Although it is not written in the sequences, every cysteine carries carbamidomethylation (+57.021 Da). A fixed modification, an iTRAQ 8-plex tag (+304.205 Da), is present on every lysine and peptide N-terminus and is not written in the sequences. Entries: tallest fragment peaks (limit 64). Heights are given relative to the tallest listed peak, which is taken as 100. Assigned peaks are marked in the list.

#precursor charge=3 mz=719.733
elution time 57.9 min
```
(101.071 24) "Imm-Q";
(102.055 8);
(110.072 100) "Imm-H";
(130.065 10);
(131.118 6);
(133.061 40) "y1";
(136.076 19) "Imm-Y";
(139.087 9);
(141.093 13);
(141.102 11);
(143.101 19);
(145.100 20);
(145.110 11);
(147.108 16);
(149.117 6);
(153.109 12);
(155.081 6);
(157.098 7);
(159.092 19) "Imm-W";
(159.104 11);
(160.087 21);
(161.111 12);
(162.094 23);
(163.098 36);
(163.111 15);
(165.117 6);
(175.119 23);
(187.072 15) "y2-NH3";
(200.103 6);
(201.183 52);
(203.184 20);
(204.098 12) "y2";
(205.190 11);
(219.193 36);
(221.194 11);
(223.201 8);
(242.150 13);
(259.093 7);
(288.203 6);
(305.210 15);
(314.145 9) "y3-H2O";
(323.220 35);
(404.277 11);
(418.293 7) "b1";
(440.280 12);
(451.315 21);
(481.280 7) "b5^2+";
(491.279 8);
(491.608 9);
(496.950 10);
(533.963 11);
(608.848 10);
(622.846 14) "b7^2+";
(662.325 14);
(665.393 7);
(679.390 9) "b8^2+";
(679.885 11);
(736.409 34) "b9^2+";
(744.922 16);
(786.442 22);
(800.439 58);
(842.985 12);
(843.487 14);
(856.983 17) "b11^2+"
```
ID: ISHYRPWINQILQAN - 99%
PTMs: only the fixed ones; Matched intensity: 30%; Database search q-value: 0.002; Organism: Homo sapiens; Measured neutral mass: 2156.177 Da; Stretches of unproven order: S2-R5, P6-W7, Q10-I11, L12-Q13

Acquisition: Species: Homo sapiens. Recorded for this sample: material: uterosacral ligament connective tissue. Enzyme used for proteolysis: trypsin. MS instrument: Q Exactive.